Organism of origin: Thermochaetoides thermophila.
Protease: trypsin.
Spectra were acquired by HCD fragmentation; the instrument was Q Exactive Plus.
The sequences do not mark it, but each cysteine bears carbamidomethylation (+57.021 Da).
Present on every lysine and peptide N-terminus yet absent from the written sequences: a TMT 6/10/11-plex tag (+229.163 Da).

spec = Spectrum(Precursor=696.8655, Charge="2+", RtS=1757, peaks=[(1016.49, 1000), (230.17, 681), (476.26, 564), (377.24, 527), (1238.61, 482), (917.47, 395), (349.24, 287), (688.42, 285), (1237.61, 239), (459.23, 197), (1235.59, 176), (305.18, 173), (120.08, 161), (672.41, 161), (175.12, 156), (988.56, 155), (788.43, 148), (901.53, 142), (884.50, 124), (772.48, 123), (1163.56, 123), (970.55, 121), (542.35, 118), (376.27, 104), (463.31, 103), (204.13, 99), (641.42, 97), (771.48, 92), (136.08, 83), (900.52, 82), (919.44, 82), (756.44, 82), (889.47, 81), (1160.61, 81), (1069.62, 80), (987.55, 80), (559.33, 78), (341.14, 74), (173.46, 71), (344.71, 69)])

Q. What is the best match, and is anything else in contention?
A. FPWQEPGFR
Probability correct: 0.99

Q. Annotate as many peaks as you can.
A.
y1+ +R: 175.12
y4+ +PGF: 476.26
y7+ +WQE: 919.44
y8+ +P: 1016.49
b1+ +F: 377.24
b4+ +PWQ: 788.43
b5+ +E: 917.47
y4-NH3+: 459.23
a1+: 349.24
a5+: 889.47
imm(F): 120.08
intact tag: 230.17

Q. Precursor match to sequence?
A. The calculated m/z comes out at 696.8667, for an error of -1.8 ppm.

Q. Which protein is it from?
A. Putative molybdenum ion binding protein (CTHT_0033010, G0S5H8, Chaetomium thermophilum), residues 200 to 208.